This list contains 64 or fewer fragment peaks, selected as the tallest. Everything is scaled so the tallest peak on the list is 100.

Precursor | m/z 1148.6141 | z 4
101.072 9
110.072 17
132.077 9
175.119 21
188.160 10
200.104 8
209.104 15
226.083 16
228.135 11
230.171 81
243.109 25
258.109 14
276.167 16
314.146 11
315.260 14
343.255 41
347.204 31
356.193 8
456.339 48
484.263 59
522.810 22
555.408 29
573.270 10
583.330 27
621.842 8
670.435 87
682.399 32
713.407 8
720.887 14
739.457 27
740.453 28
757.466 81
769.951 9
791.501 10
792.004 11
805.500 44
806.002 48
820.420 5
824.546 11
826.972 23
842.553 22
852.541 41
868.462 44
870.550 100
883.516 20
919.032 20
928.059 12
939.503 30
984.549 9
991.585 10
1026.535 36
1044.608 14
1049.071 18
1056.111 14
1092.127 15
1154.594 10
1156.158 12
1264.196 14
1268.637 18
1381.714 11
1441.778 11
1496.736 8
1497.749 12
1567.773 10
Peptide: [+229.1629]-LLVDSLPPSTK[+229.1629]PFQEAQSELNQAAADLNQSAGEVVHATR via the M+1 peak
Conf.: moderate
Runners-up: [+229.1629]-LLVDSLPPSTK[+229.1629]PFQEAQ[+0.9840]SELNQAAADLNQSAGEVVHATR [very low]
The extra dalton could be deamidation or an isotope peak.
Measured neutral mass: 4590.427 Da (M+1 peak)
Explained peaks, assuming the first: y1 at 175.119 | y2 at 276.167 | y3 at 347.204 | y4 at 484.263 | y5 at 583.330 | y6 at 682.399 | y6 3+ at 228.135 | y8 at 868.462 | y9 at 939.503 | y10 at 1026.535 | y11 at 1154.594 | y12 at 1268.637 | y13 at 1381.714 | y14 at 1496.736 | y15 at 1567.773 | b1 at 343.255 | b2 at 456.339 | b3 at 555.408 | b4 at 670.435 | b5 at 757.466 | b6 at 870.550 | b11 2+ at 805.500 | b14 2+ at 991.585 | b15 2+ at 1056.111 | b5-H2O at 739.457 | b6-H2O at 852.541 | a1 at 315.260 | a6 at 842.553 | int(AQ) at 200.104 | int(HA) at 209.104 | int(NQ) at 243.109 | int(QE) at 258.109 | int(NQA) at 314.146 | int(LNQ) at 356.193 | int(PFQEA) at 573.270 | int(PPSTK[+229.1629]) at 740.453 | Q immonium at 101.072 | H immonium at 110.072 | cleaved tag at 230.171 | b11 2+ isotope at 806.002 | y14 isotope at 1497.749

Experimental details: Organism(s): Mus musculus. Sample details: strain: C57BL/6 background; material: tibialis anterior muscle; health: mixed: healthy and Duchenne muscular dystrophy models; time: 80 weeks of age; multiplexed genotypes: wild type, mdx, mdx52 (3 mice each); fraction: IEF fraction 47. Digest: trypsin. Mass spectrometer Q Exactive, fragmentation HCD.